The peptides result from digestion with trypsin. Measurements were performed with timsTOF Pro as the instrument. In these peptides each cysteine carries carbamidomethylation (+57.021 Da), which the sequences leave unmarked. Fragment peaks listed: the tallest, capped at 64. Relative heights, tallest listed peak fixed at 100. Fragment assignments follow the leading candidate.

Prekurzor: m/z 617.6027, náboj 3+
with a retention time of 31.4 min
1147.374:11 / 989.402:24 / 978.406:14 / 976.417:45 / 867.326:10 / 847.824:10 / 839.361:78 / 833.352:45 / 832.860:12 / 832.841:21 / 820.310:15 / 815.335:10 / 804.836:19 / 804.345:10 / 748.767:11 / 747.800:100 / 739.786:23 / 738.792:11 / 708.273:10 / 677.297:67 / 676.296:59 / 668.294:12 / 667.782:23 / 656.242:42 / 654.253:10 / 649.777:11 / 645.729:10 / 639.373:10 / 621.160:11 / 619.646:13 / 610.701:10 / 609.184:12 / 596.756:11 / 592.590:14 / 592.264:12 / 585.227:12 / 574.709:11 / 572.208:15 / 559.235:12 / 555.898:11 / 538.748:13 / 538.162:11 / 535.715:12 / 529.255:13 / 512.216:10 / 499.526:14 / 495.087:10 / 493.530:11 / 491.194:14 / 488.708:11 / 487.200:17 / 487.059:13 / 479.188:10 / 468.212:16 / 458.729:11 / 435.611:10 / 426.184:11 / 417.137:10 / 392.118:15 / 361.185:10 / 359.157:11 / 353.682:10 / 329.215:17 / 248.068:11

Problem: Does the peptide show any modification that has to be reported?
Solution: None.

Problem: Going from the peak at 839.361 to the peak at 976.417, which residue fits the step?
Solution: Delta = 137.056; match: histidine (H) (residue mass 137.059).

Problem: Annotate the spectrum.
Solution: y_12 2+ at 747.800, y_6 at 839.361, y_5 at 676.296, y_7 at 976.417, y_11 2+ at 667.782, y_8-H2O 2+ at 529.255, y_14 2+ at 832.860, y_12-H2O 2+ at 738.792, y_7 2+ at 488.708, y_13 2+ at 804.345, int. YWE at 479.188, y_3 at 361.185

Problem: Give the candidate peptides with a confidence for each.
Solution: SVGICGSDVHYWEEGR
ID confidence: almost certain

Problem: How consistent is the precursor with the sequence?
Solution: The deviation from the calculated m/z of 617.6091 is -10.3 ppm.